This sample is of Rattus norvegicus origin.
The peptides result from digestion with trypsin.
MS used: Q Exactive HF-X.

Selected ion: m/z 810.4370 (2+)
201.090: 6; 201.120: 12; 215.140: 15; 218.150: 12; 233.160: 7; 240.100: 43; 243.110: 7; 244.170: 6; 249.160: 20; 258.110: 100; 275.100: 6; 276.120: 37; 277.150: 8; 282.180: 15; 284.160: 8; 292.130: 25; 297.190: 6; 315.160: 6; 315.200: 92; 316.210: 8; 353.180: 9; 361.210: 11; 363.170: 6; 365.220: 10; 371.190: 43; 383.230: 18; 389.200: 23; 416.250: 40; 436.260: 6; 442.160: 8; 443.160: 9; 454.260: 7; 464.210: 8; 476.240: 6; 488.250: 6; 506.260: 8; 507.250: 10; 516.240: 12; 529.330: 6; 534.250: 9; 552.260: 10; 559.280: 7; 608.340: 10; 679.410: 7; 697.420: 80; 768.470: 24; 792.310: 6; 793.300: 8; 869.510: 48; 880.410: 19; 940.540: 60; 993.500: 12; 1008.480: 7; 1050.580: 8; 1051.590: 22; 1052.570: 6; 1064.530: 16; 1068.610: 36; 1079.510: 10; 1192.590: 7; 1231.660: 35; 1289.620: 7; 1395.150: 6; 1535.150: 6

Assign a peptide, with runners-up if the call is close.
  SSTLYQATAPALTPAK, 99%

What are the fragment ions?
258.110 -> b_3-H2O, 315.200 -> y_3, 697.420 -> y_7, 940.540 -> y_10, 869.510 -> y_9, 371.190 -> b_4-H2O, 416.250 -> y_4, 276.120 -> b_3, 1068.610 -> y_11, 1231.660 -> y_12, 292.130 -> YQ internal, 768.470 -> y_8, 389.200 -> b_4, 1051.590 -> y_11-NH3, 282.180 -> PAL internal, 201.120 -> y_2-NH3, 218.150 -> y_2, 552.260 -> b_5, 534.250 -> b_5-H2O, 506.260 -> TLYQ internal, 464.210 -> YQAT internal, 1050.580 -> y_11-H2O, 679.410 -> y_7-H2O, 529.330 -> y_5, 297.190 -> y_3-H2O

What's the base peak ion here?
m/z: 258.110 | Ion: b_3-H2O | Description: the first 3 residues (SST), charge 1+ after loss of water